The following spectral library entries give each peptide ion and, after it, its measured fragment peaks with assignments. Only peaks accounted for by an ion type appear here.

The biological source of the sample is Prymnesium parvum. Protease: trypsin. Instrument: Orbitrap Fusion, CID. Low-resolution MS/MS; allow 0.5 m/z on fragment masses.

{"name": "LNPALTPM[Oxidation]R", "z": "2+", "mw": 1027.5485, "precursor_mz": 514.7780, "mzs": [175.2,211.2,228.2,396.2,401.2,419.3,492.4,505.8,520.3,610.4,633.4,801.5,802.6], "intensities": [12,37,148,58,999,78,100,111,106,42,76,459,18], "assignment": ["y1+","b2-NH3+","b2+","b4+","y3-H2O+ or y7++","y3+","b5-NH3+","prec-H2O++","y4+","b6+","y5+","y7+","y7+ M+1"]}
Certainty: 99%

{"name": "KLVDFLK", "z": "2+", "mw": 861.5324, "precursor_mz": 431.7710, "mzs": [129.1,147.1,225.1,341.2,407.2,423.3,439.2,456.2,522.3,586.4,587.5,621.4,699.4,716.4,734.4], "intensities": [186,67,52,30,357,999,41,196,74,30,15,265,24,133,432], "assignment": ["y1-H2O+","y1+","b2-NH3+","b3+","y3+","prec-H2O++","b4-NH3+","b4+","y4+","b5-NH3+","b5-NH3+ M+1","y5+","b6-NH3+","b6+","y6+"]}
Certainty: 99%